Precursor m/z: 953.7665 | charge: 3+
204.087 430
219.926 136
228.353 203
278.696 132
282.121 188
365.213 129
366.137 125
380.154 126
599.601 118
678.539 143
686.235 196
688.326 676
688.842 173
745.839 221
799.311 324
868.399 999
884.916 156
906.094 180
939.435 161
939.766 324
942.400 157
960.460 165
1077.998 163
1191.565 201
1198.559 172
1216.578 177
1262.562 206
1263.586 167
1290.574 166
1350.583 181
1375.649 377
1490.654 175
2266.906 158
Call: (carb)-THSDSDILTNIEDPSSHVPEFSSSSK
Match probability: 35%
Runners-up: none in contention
Measured neutral mass: 2858.278 Da
What each peak is: 282.12: b2, 686.24: b6, 688.33: y13++, 745.84: y14++, 799.31: b7, 868.40: y8, 1191.57: y11, 1375.65: y13, 1490.65: y14

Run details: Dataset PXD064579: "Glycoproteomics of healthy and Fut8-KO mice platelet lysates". Sampled organism(s): Mus musculus. Conditions of this sample: material: platelet lysate; extract: HILIC glycopeptide enrichment of tryptic peptides. The peptides come from proteins digested with trypsin. Spectra were recorded on Orbitrap Exploris 480 using HCD fragmentation.